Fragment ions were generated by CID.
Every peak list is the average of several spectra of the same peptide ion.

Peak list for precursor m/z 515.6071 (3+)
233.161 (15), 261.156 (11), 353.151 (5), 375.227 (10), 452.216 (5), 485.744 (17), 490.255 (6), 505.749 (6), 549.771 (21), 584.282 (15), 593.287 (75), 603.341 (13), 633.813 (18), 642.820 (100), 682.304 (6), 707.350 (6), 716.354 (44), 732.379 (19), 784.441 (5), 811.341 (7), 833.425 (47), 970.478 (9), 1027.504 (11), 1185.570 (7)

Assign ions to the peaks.
375.23  y3+
490.26  y4+
603.34  y5+
732.38  y6+
833.43  y7+
970.48  y8+
485.74  y8++
1027.50  y9+
549.77  y10++
1185.57  y11+
593.29  y11++
642.82  y12++
716.35  y13++
261.16  b2+
584.28  y11-H2O++
633.81  y12-H2O++
707.35  y13-H2O++
233.16  a2+
353.15  internal SAGH

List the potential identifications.
LFVSAGHTELDISR
Confidence: almost certain

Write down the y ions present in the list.
y3, y4, y5, y6, y7, y8, y9, y10, y11, y12 and y13.

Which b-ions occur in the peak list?
b2.